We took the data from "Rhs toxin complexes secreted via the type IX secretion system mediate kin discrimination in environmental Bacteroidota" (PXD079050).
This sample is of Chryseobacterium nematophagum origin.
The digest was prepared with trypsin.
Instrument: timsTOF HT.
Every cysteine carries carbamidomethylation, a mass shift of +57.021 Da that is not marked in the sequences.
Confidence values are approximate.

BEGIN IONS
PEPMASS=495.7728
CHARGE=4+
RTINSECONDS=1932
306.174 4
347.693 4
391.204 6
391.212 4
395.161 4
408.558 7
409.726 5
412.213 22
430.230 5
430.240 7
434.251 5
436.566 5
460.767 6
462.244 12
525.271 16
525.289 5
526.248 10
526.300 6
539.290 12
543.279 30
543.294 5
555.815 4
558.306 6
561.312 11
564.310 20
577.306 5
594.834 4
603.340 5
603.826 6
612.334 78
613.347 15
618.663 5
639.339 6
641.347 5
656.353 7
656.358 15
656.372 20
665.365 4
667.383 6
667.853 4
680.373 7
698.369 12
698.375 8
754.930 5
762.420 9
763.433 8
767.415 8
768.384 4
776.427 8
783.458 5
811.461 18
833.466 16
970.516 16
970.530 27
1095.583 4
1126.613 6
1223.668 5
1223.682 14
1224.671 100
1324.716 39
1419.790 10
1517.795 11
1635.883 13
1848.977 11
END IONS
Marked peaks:
526.300 → y4
762.420 → y6 +VH
833.466 → y7 +A
970.516 → y8 +H
1126.613 → y10 +GV
1223.668 → y11 +P
612.334 → y11 2+
408.558 → y11 3+
1324.716 → y12 +T
776.427 → y14 2+ +NL
543.279 → b5
656.358 → b6 +L
603.340 → y11-H2O 2+
603.826 → y11-NH3 2+
1419.790 → y13-H2O
767.415 → y14-H2O 2+
1635.883 → y15-NH3
1848.977 → y17-H2O
525.271 → b5-H2O
526.248 → b5-NH3
639.339 → b6-NH3
391.212 → int(PGVH)
430.230 → int(TNLT)
462.244 → int(PGVHA)
561.312 → int(PGVHAV)
Shortlist:
* LDVTNLTPGVHAVHIHEK | near certain, 99%
Modifications: none | Formula: C88H142N26O26 | Neutral mass: 1979.062 Da | Residues whose order the peaks leave open: L1-T4, G9-V10, V13-H14, I15-K18